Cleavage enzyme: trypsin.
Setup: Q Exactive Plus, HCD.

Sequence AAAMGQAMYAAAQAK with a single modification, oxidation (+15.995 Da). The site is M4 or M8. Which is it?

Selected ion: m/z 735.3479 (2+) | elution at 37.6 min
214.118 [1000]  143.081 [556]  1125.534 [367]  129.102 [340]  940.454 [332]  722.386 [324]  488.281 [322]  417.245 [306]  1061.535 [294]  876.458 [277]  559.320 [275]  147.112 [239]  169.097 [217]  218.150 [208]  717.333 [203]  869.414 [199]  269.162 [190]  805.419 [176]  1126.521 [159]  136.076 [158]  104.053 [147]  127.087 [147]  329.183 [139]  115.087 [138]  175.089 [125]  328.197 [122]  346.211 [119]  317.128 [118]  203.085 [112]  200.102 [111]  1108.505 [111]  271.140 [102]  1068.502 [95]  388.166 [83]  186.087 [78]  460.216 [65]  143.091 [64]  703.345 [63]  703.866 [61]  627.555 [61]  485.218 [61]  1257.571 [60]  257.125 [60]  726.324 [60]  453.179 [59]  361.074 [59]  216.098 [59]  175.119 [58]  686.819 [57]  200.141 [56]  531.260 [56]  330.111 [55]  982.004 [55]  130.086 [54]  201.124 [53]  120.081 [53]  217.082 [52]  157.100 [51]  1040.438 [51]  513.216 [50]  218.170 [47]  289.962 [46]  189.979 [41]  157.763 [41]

Ion(s) y8 at 869.414, y9 at 940.454 and y11 at 1125.534: match for M8, no match for M4. It sits on M8: AAAMGQAM(ox)YAAAQAK.

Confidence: 99%
Assigned peaks:
104.05 → M immonium
115.09 → a2
129.10 → y1-H2O
130.09 → y1-NH3
136.08 → Y immonium
143.08 → b2
147.11 → y1
175.09 → internal-AM-CO
186.09 → internal-GQ
200.10 → internal-QA
200.14 → y2-H2O
201.12 → y2-NH3
203.09 → internal-AM
214.12 → b3
218.15 → y2
257.13 → internal-GQA
271.14 → internal-AAQ
317.13 → internal-MGQ
328.20 → y3-H2O
329.18 → y3-NH3
346.21 → y3
388.17 → internal-AMGQ
417.25 → y4
453.18 → internal-AM(ox)YA
488.28 → y5
513.22 → b6-NH3
559.32 → y6
703.35 → parent-CH4SO 2+
722.39 → y7
805.42 → y8-CH4SO
869.41 → y8
876.46 → y9-CH4SO
940.45 → y9
1061.54 → y11-CH4SO
1068.50 → y10
1108.51 → y11-NH3
1125.53 → y11